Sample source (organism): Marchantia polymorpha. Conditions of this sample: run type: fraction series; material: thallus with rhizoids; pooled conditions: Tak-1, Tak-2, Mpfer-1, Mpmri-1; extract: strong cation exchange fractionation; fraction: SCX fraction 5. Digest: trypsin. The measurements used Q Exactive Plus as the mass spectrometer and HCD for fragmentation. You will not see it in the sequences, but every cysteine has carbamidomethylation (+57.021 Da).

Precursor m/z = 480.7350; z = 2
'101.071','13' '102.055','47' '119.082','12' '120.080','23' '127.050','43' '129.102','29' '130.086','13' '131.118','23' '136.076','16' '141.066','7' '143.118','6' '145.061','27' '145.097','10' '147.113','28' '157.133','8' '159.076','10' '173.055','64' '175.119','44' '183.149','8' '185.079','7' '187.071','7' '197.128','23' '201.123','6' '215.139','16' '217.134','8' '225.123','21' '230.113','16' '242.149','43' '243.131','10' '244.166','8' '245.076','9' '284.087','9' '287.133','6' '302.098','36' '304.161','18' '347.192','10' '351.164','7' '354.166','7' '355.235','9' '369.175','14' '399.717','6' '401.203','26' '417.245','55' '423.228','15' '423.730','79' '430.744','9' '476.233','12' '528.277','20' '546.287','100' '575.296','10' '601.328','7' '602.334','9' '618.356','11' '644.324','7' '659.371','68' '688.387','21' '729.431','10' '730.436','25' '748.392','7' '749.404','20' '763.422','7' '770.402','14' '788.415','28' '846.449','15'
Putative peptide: GDELELER (firm, 99%)
Modifications: none
Theoretical neutral mass: 959.4560 Da
Intensity explained: 41%
Bond coverage: 6 of 7
Protein: Uncharacterized protein (AXG93_3546s1160, A0A176WQF5)
Protein positions: 47-54
Protein's organism: Marchantia polymorpha
Neutral mass: 959.455 Da
Peaks accounted for:
  102.055 immonium E
  145.061 a2
  173.055 b2
  175.119 y1
  284.087 b3-H2O
  287.133 y2-NH3
  302.098 b3
  304.161 y2
  417.245 y3
  528.277 y4-H2O
  546.287 y4
  659.371 y5
  770.402 y6-H2O
  788.415 y6